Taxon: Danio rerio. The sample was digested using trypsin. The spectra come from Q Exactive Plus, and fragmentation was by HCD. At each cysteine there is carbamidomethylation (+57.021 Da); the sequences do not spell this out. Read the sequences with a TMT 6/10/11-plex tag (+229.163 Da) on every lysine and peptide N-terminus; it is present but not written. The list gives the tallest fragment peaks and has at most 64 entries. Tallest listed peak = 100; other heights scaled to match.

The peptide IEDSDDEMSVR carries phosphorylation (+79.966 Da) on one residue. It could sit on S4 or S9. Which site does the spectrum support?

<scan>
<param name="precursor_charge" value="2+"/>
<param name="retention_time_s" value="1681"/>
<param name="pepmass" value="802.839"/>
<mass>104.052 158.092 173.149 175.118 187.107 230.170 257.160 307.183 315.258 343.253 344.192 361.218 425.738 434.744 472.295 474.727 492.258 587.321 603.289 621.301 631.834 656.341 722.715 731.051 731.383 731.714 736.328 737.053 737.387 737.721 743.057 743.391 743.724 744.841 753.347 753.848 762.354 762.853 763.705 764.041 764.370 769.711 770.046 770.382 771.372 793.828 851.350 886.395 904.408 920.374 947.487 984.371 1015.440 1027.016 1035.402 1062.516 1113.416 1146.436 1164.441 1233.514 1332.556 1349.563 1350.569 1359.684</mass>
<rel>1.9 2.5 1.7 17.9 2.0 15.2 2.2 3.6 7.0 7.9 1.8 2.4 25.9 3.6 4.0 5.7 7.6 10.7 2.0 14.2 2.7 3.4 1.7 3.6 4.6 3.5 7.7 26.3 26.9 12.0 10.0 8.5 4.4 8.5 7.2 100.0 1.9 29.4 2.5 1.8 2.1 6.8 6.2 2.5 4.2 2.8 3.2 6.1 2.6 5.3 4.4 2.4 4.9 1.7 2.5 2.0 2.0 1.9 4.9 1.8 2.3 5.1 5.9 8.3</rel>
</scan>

Looking at y4 at 492.258, y5 at 621.301 and y6 at 736.328, the match is with S4, not with S9. The peptide is IEDS(+79.97)DDEMSVR; the site is S4.

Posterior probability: 99%
Ion assignments: 175.12 is y1, 361.22 is y3, 492.26 is y4, 621.30 is y5, 736.33 is y6, 851.35 is y7, 343.25 is b1, 472.30 is b2, 587.32 is b3, 984.37 is b6, 1113.42 is b7, 158.09 is y1-NH3, 257.16 is y2-NH3, 344.19 is y3-NH3, 603.29 is y5-H2O, 920.37 is y8-H3PO4, 1035.40 is y9-H3PO4, 1164.44 is y10-H3PO4, 656.34 is b4-H3PO4, 771.37 is b5-H3PO4, 886.40 is b6-H3PO4, 1015.44 is b7-H3PO4, 1233.51 is b9-H3PO4, 315.26 is a1, 753.85 is prec-H3PO4²⁺, 793.83 is prec-H2O²⁺, 187.11 is SV internal, 104.05 is immonium M, 230.17 is whole tag